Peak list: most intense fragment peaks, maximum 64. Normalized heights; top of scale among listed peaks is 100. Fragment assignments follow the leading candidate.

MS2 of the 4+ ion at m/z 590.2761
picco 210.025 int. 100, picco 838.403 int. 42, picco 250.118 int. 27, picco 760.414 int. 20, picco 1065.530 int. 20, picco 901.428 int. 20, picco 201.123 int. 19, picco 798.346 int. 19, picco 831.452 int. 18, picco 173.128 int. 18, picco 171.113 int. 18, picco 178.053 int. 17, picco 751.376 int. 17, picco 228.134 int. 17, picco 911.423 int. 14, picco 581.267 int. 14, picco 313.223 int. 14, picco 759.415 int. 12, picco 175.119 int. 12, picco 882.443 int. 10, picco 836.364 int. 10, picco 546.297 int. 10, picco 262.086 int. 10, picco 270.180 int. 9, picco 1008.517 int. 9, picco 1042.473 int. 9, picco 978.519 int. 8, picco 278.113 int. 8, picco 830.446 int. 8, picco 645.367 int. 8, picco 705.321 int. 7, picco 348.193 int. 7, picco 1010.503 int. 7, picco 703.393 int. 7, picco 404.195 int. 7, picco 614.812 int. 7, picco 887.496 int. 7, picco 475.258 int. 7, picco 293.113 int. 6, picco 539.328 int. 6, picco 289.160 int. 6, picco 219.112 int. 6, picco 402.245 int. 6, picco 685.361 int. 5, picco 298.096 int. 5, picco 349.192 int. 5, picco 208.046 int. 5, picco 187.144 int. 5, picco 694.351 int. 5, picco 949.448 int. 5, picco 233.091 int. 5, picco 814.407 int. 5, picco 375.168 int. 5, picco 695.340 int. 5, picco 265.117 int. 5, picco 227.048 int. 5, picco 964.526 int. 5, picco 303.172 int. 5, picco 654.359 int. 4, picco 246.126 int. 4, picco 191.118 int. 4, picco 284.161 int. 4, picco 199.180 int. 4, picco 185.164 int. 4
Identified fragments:
404.195,y3 +PC(+57.02)K
705.321,y6 +AET
836.364,y7 +M
949.448,y8 +L
262.086,b2 +TC(+57.02)
375.168,b3 +L
First choice: TC(+57.02)LLQNDHDPSKLMAETPC(+57.02)K
Posterior probability: 0.90
Mods: carbamidomethylation on C2 and carbamidomethylation on C19; Matched intensity: 6%; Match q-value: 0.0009; Residues the ladder does not order: T1-C2, L4-K12, A15-T17, P18-K20

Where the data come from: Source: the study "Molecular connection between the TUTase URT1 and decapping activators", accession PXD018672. The sample was taken from Arabidopsis thaliana. Proteolysis: trypsin.